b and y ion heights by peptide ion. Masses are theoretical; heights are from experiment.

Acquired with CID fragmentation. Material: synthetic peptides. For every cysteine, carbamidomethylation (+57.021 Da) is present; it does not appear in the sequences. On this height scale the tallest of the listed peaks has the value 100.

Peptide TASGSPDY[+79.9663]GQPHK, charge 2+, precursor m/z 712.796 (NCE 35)
260.124 4 b3
381.224 8 y3
501.230 9 b6
511.211 75 y8^2
554.727 26 y9^2
566.305 23 y5
583.237 13 y10^2
616.257 27 b7
626.753 99 y11^2
639.743 11 b12^2
809.334 19 y6
924.361 17 y7
1021.414 100 y8
1044.367 10 b10
1108.446 7 y9
1165.467 6 y10
1252.499 7 y11

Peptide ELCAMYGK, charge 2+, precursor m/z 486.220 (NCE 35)
147.113 2 y1
204.134 35 y2
243.134 6 b2
365.157 60 y6^2
367.198 100 y3
403.165 3 b3
421.699 2 y7^2
474.202 2 b4
498.238 64 y4
569.275 62 y5
605.242 1 b5
729.306 26 y6
768.305 2 b6
842.390 2 y7

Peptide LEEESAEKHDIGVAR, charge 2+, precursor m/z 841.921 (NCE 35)
243.134 2 b2
246.156 2 y2
345.224 1 y3
372.177 6 b3
384.212 1 y7^2
402.246 16 y4
448.259 1 y8^2
501.219 3 b4
512.780 4 y9^2
515.330 81 y5
527.246 3 b9^2
548.299 4 y10^2
588.251 2 b5
591.815 20 y11^2
630.357 35 y6
641.302 8 b11^2
656.336 15 y12^2
659.288 5 b6
669.812 9 b12^2
719.346 2 b13^2
720.857 52 y13^2
754.865 8 b14^2
767.416 100 y7
785.379 13 y14^2
788.331 94 b7
895.511 48 y8
916.426 9 b8
1024.553 25 y9
1053.485 2 b9
1095.591 16 y10
1168.512 60 b10
1182.623 25 y11
1281.596 17 b11
1311.665 5 y12
1338.617 2 b12
1437.686 6 b13
1440.708 4 y13
1508.723 9 b14

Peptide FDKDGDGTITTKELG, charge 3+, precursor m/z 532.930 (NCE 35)
189.123 3 y2
263.103 2 b2
318.166 1 y3
324.682 12 y6^2
381.224 18 y7^2
391.198 4 b3
418.675 10 b8^2
446.261 11 y4
460.258 2 y9^2
475.217 59 b9^2
506.225 4 b4
517.772 3 y10^2
525.741 4 b10^2
547.309 27 y5
576.264 4 b11^2
640.312 4 b12^2
648.356 90 y6
667.844 9 y13^2
678.273 4 b6
704.833 100 b13^2
725.357 2 y14^2
735.294 2 b7
761.440 48 y7
836.342 21 b8
949.426 6 b9

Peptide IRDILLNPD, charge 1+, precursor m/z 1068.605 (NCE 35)
385.219 17 b3
498.303 5 b4
611.388 14 b5
724.472 31 b6
838.515 100 b7
935.567 35 b8
955.521 4 y8

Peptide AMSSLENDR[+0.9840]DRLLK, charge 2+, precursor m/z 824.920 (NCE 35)
260.197 6 y2
290.117 2 b3
373.281 8 y3
377.149 2 b4
490.233 8 b5
515.786 7 y8^2
529.382 100 y4
580.307 4 y9^2
619.276 15 b6
636.849 5 y10^2
638.783 18 b11^2
644.409 77 y5
680.365 11 y11^2
695.325 11 b12^2
723.881 33 y12^2
733.319 5 b7
751.867 8 b13^2
789.401 8 y13^2
801.494 48 y6
848.345 47 b8
916.521 7 y7
1005.431 2 b9
1030.564 38 y8
1120.458 41 b10
1159.607 18 y9
1272.691 4 y10
1276.559 9 b11
1359.723 1 y11
1389.643 16 b12
1446.755 5 y12
1502.727 31 b13

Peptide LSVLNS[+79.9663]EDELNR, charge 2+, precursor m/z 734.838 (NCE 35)
289.162 22 y2
300.192 19 b3
388.183 4 y6^2
402.246 23 y3
413.276 12 b4
471.682 4 y7^2
527.319 52 b5
528.703 13 y8^2
531.289 30 y4
585.245 51 y9^2
634.780 38 y10^2
646.315 24 y5
678.296 100 y11^2
694.317 9 b6
775.358 21 y6
823.360 5 b7
938.387 12 b8
942.356 22 y7
1056.399 44 y8
1067.429 4 b9
1169.483 28 y9
1180.513 5 b10
1268.552 2 y10
1294.556 10 b11

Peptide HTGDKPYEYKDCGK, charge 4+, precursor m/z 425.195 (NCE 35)
239.114 6 b2
240.100 3 y4^2
270.132 1 b5^2
296.135 2 b3
304.147 2 y5^2
310.143 3 b8^3
364.165 18 y3
385.679 100 y6^2
387.174 83 y9^3
400.190 3 b7^2
407.196 8 b10^3
411.162 19 b4
429.873 3 y10^3
445.539 10 b11^3
450.200 8 y7^2
464.712 25 b8^2
468.215 1 y11^3
479.192 20 y4
487.222 13 y12^3
498.882 2 b12^3
517.889 29 b13^3
520.905 42 y13^3
531.732 16 y8^2
539.257 10 b5
546.243 6 b9^2
580.258 69 y9^2
607.287 3 y5
610.291 2 b10^2
644.306 2 y10^2
770.350 4 y6
899.393 2 y7

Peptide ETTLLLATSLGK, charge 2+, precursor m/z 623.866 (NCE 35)
204.134 6 y2
231.098 3 b2
317.218 7 y3
332.145 5 b3
345.213 1 y7^2
401.755 3 y8^2
404.250 32 y4
445.229 7 b4
458.297 4 y9^2
505.298 49 y5
508.821 5 y10^2
558.313 25 b5
559.345 23 y11^2
576.335 100 y6
671.397 26 b6
689.419 90 y7
742.435 25 b7
802.503 53 y8
843.482 20 b8
915.587 7 y9
930.514 5 b9
1016.635 10 y10
1043.598 4 b10
1100.620 3 b11
1117.683 1 y11

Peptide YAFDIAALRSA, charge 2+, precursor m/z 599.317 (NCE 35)
177.087 4 y2
235.108 13 b2
333.188 39 y3
382.176 9 b3
446.272 30 y4
482.267 13 y9^2
497.203 39 b4
511.277 100 b9^2
517.309 43 y5
554.793 35 b10^2
588.346 57 y6
610.287 35 b5
681.324 30 b6
701.430 22 y7
752.361 22 b7
816.457 22 y8
865.445 30 b8
963.526 30 y9
1021.547 52 b9

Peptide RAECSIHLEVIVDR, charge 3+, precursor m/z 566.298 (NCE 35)
175.119 12 y1
228.146 4 b2
251.653 4 y4^2
290.146 3 y2
301.187 2 y5^2
302.629 5 b5^2
357.188 4 b3
359.171 3 b6^2
389.214 12 y3
422.250 2 y7^2
427.701 100 b7^2
484.243 47 b8^2
490.780 45 y8^2
502.298 36 y4
517.219 8 b4
547.322 36 y9^2
548.764 55 b9^2
590.838 4 y10^2
598.298 56 b10^2
601.367 39 y5
604.251 11 b5
654.840 17 b11^2
670.853 14 y11^2
704.374 8 b12^2
717.335 69 b6
730.409 79 y6
735.375 37 y12^2
761.888 38 b13^2
770.893 9 y13^2
843.493 62 y7
854.394 11 b7
967.478 3 b8
980.552 8 y8

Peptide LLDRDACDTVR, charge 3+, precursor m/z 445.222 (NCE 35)
227.175 13 b2
274.187 2 y2
325.650 5 y5^2
342.687 2 b6^2
375.235 7 y3
422.703 8 b7^2
480.216 4 b8^2
490.262 16 y4
496.733 5 y8^2
554.246 100 y9^2
610.788 24 y10^2
650.293 5 y5
684.367 4 b6